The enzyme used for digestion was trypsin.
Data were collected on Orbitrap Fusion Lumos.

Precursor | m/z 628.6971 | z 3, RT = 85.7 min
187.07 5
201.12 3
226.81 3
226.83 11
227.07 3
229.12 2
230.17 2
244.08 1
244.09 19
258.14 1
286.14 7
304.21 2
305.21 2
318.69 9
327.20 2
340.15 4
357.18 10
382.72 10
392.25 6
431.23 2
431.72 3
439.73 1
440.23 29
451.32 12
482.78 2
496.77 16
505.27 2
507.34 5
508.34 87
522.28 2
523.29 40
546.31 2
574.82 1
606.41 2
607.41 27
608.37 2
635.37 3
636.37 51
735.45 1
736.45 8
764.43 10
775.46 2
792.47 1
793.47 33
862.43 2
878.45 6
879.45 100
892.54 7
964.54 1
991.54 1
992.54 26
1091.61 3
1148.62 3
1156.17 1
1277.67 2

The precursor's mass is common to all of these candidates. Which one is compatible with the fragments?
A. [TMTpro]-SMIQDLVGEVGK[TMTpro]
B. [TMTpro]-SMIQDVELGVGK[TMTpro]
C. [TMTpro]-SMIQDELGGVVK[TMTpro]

A

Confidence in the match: almost certain, 99%
Fragment matches: 187.07 is int. GE | 201.12 is int. DL-28 | 229.12 is int. DL | 244.09 is int. QD | 286.14 is int. VGE | 304.21 is y3(2+) | 305.21 is whole tag | 357.18 is int. IQD | 392.25 is b1 | 451.32 is y1 | 505.27 is b2-18 | 508.34 is y2 | 523.29 is b2 | 607.41 is y3 | 608.37 is a3 | 636.37 is b3 | 736.45 is y4 | 764.43 is b4 | 775.46 is y5-18 | 793.47 is y5 | 862.43 is b5-17 | 879.45 is b5 | 892.54 is y6 | 964.54 is a6 | 992.54 is b6 | 1091.61 is b7 | 1148.62 is b8 | 1277.67 is b9